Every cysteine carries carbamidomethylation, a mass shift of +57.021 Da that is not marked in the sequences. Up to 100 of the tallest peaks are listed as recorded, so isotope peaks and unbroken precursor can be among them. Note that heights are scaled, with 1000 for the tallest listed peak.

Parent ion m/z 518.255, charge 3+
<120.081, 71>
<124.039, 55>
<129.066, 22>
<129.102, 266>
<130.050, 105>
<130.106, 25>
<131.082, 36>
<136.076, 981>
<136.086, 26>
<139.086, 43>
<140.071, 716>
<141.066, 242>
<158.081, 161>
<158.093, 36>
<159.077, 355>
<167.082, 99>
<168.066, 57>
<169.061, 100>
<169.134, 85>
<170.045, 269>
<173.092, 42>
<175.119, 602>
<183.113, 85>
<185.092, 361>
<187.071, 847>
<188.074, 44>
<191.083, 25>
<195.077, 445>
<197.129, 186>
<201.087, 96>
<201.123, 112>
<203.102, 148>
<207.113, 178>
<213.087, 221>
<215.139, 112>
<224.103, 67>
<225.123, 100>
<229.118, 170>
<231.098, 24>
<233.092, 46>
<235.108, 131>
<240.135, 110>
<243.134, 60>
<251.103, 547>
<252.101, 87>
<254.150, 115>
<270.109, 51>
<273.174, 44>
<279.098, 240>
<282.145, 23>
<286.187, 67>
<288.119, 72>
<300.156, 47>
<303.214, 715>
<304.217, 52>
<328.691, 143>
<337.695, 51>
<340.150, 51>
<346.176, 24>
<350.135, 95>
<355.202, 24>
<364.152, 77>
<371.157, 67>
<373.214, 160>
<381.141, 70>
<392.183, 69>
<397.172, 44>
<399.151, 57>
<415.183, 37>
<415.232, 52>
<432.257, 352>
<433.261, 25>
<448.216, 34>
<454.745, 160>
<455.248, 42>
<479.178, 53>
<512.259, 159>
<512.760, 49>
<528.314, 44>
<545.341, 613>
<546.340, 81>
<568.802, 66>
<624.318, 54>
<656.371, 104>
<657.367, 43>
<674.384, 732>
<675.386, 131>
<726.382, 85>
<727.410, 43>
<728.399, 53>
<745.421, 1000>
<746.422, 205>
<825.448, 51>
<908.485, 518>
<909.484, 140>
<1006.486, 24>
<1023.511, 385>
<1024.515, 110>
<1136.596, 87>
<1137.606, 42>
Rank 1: ETGELDYAEIEKR, 0.99
Chemical formula: C66H105N17O26; Protein: Serine hydroxymethyltransferase (glyA, Q73JA7); Position in protein: 211-223; Protein's organism: Treponema denticola; Neutral mass: 1551.743 Da
Ion assignments: internal-TG-CO = 131.082, Imm-Y = 136.076, internal-TG-H2O = 141.066, y(1)-NH3 = 158.093, internal-TG = 159.077, internal-GE-H2O = 169.061, internal-AE-CO = 173.092, y(1) = 175.119, internal-GE = 187.071, internal-GE isotope = 188.074, internal-AE = 201.087, internal-LD-CO = 201.123, a(2) = 203.102, internal-YA-CO = 207.113, b(2)-H2O = 213.087, internal-EL-CO = 215.139, internal-EL-H2O = 225.123, internal-LD = 229.118, b(2) = 231.098, internal-YA = 235.108, internal-EL = 243.134, internal-DY-CO = 251.103, b(3)-H2O = 270.109, y(4)(2+) = 273.174, internal-DY = 279.098, internal-GEL-H2O = 282.145, y(2)-NH3 = 286.187, b(3) = 288.119, internal-GEL = 300.156, y(2) = 303.214, y(2) isotope = 304.217, y(5)-H2O(2+) = 328.691, y(5)(2+) = 337.695, internal-DYA = 350.135, internal-YAE = 364.152, y(6)(2+) = 373.214, internal-LDY = 392.183, b(4)-H2O = 399.151, internal-GELD = 415.183, y(3)-NH3 = 415.232, y(3) = 432.257, y(3) isotope = 433.261, y(7)(2+) = 454.745, y(7)(2+) isotope = 455.248, internal-DYAE = 479.178, y(8)(2+) = 512.259, y(8)(2+) isotope = 512.760, y(4)-NH3 = 528.314, y(4) = 545.341, y(4) isotope = 546.340, y(9)(2+) = 568.802, y(10)-H2O(2+) = 624.318, y(5)-H2O = 656.371, y(5) = 674.384, y(5) isotope = 675.386, y(6)-H2O = 727.410, y(6)-NH3 = 728.399, y(6) = 745.421, y(6) isotope = 746.422, y(7) = 908.485, y(7) isotope = 909.484, y(8)-NH3 = 1006.486, y(8) = 1023.511, y(8) isotope = 1024.515, y(9) = 1136.596, y(9) isotope = 1137.606

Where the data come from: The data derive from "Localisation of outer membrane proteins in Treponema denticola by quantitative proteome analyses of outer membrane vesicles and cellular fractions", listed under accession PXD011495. Origin (species): Treponema denticola ATCC 35405. Experimental condition: strain: ATCC 35405. enzyme=trypsin. The instrument was Q Exactive, and the fragmentation method was HCD.